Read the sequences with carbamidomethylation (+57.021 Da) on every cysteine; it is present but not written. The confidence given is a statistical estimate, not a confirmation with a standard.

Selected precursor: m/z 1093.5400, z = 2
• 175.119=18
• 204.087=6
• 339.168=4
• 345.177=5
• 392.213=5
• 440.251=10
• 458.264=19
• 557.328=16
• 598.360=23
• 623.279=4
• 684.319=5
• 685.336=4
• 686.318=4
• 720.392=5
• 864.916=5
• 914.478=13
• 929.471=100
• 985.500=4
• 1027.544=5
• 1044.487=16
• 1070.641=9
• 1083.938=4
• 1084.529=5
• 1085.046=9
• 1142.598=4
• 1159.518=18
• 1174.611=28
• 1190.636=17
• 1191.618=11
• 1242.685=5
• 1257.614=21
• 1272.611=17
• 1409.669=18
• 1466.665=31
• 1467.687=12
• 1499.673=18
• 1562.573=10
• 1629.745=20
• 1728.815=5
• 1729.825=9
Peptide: SEKIVYGHLDDPASQEIER
Chance of being right: 0.99
Modified residues: none | Chemical formula: C94H148N26O34 | Calculated monoisotopic mass: 2185.0651 Da | Precursor mass error: +0.1 ppm | Protein match: Aconitate hydratase, mitochondrial (ACO2, Q99798) | Residues: 66-84 | Organism: Homo sapiens | Observed mass: 2185.065 Da | Stretches of unproven order: S1-E2, P12-E18
Peak annotations: y1 = 175.119; y8 = 929.471; y9 = 1044.487; y10 = 1159.518; y11 = 1272.611; y12 = 1409.669; y13 = 1466.665; y14 = 1629.745; y15 = 1728.815; y15 2+ = 864.916; y17 2+ = 985.500; b3 = 345.177; b4 = 458.264; b5 = 557.328; b6 = 720.392; b8 = 914.478; b9 = 1027.544; b10 = 1142.598; b11 = 1257.614; b4-H2O = 440.251; prec-H2O 2+ = 1084.529; prec-NH3 2+ = 1085.046; y15 13C = 1729.825

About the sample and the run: The sample analysed here came from Homo sapiens. The sample: material: colon mucosa biopsy (sigmoid); clinical group: ulcerative colitis (non-inflamed tissue); method: nanoLC C18, Q Exactive Plus, positive DDA, label-free. The peptide ions were fragmented by HCD.